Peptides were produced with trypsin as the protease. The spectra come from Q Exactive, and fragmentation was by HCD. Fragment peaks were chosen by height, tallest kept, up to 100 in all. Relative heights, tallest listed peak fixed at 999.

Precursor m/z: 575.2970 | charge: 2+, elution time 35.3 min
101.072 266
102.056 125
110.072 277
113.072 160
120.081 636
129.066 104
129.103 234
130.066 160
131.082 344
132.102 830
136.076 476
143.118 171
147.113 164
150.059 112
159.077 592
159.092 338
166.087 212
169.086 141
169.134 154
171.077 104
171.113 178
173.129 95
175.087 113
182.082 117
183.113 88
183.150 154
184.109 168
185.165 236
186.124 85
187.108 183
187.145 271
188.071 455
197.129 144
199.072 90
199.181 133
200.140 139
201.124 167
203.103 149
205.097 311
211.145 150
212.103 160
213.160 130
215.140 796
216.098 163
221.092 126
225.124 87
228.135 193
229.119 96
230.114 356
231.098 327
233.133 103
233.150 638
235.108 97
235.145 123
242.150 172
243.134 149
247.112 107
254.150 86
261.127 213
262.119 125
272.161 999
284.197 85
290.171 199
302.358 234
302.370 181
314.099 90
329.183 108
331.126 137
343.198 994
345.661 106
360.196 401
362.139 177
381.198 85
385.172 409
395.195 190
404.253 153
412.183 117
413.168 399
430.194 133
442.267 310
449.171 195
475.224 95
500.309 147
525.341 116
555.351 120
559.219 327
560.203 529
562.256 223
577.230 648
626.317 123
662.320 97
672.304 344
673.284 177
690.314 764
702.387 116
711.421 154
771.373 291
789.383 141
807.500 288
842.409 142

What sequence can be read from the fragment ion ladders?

In neutral form, the 2+ precursor at m/z 575.2970 has a mass of 1148.579 Da.

y ions in order from the C-terminus, measured from water plus a proton (19.018):
y1 132.102: +113.084 = L/I
y2 233.150: +101.048 = T
y3 290.171: +57.021 = G
From the last y ion up to MH+: 859.42 = residues not identified by this step

The b ions, taken from the N-terminus, build up from a proton (1.007):
b2 216.098: +215.091 = a mass that would fit N + T, or Q + S
b3 331.126: +115.028 = D
b4 430.194: +99.068 = V
b5 577.230: +147.036 = M(+15.99)
b6 690.314: +113.084 = L/I
b7 789.383: +99.069 = V

The complement of y 290.171 lies 71.04 from b 789.383: A

Combined: <215.091>DVM[+15.9949]LVAGTL. These steps give only the mass of each gap. L is written for L/I.

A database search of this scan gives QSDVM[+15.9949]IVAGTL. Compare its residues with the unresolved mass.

215.091: QS, 215.091 by calculation
Its calculated mass is 1148.575 Da, and the precursor gives 1148.579.

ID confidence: almost certain, 99%
Peak assignments: 101.07: a1 | 129.07: int AG | 131.08: int GT-28 | 132.10: y1 | 143.12: int VA-28 | 159.08: int GT | 171.11: int VA | 185.17: int IV-28 | 199.07: b2-17 | 212.10: int AGT-18 | 213.16: int IV | 215.14: y2-18 | 216.10: b2 | 228.14: int VAG | 230.11: int AGT | 233.13: int M[+15.9949]I-28 | 233.15: y2 | 247.11: int VM[+15.9949] | 261.13: int M[+15.9949]I | 272.16: y3-18 | 284.20: int IVA | 290.17: y3 | 314.10: b3-17 | 329.18: int VAGT | 331.13: b3 | 343.20: y4-18 | 360.20: int VM[+15.9949]I | 362.14: int DVM[+15.9949] | 412.18: b4-18 | 413.17: b4-17 | 430.19: b4 | 442.27: y5-18 | 449.17: int SDVM[+15.9949] | 475.22: int DVM[+15.9949]I | 555.35: y6-18 | 559.22: b5-18 | 560.20: b5-17 | 577.23: b5 | 626.32: b6-64 | 662.32: a6 | 672.30: b6-18 | 673.28: b6-17 | 690.31: b6 | 702.39: y7-18 | 771.37: b7-18 | 789.38: b7 | 842.41: b8-18